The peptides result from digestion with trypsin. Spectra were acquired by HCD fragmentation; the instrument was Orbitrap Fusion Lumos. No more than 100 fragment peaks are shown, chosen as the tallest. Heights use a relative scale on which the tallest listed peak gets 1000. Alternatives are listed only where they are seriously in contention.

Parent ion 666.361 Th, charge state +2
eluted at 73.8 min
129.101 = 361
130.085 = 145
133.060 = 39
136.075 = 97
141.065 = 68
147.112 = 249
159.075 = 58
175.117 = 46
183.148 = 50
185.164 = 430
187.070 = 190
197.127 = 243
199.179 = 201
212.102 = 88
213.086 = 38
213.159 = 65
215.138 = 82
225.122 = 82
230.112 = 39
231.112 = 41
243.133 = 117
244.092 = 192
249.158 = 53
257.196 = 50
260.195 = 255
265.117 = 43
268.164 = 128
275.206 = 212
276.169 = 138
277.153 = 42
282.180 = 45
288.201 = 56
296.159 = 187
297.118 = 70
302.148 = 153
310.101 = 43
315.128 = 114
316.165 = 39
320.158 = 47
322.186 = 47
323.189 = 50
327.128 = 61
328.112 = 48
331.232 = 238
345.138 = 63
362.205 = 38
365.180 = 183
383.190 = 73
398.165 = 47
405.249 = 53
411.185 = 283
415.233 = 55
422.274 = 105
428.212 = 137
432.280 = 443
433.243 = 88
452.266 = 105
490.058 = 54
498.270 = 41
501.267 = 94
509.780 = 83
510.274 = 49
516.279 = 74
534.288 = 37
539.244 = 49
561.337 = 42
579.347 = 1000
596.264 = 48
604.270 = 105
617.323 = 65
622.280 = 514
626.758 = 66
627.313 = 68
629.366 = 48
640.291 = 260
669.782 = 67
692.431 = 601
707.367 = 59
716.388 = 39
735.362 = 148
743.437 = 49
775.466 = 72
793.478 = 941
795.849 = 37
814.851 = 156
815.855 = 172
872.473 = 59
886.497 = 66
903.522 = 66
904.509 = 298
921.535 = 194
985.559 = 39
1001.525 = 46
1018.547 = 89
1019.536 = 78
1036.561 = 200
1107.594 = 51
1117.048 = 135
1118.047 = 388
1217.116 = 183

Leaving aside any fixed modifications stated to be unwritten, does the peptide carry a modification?
Yes, the peptide bears cyclisation to pyroglutamate on the N-terminus.

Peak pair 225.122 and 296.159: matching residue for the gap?
The gap amounts to 71.037; the matching residue is alanine (A) at residue mass 71.037.

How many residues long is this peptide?
Length: 12 residues.

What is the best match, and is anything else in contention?
(pyro)-QLADQTIFTALK - confident

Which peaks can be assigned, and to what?
129.10 y1-H2O, 130.09 y1-NH3, 147.11 y1, 159.08 internal AD-CO, 187.07 internal AD, 197.13 a2, 212.10 internal QT-H2O, 215.14 internal TI, 225.12 b2, 230.11 internal QT, 244.09 internal DQ, 260.20 y2, 268.16 a3, 296.16 b3, 302.15 internal FTA-H2O, 315.13 internal ADQ, 320.16 internal FTA, 327.13 internal DQT-H2O, 331.23 y3, 345.14 internal DQT, 362.21 internal TIF, 383.19 a4, 411.19 b4, 428.21 internal LADQ, 432.28 y4, 433.24 internal IFTA, 452.27 y8-H2O++, 509.78 y9-H2O++, 510.27 y9-NH3++, 539.24 b5, 561.34 y5-H2O, 579.35 y5, 622.28 b6-H2O, 640.29 b6, 692.43 y6, 735.36 b7-H2O, 775.47 y7-H2O, 793.48 y7, 903.52 y8-H2O, 904.51 y8-NH3, 921.54 y8, 1018.55 y9-H2O, 1019.54 y9-NH3, 1036.56 y9, 1107.59 y10

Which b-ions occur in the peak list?
b2, b3, b4, b5 and b6.

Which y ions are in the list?
y1, y2, y3, y4, y5, y6, y7, y8, y9 and y10.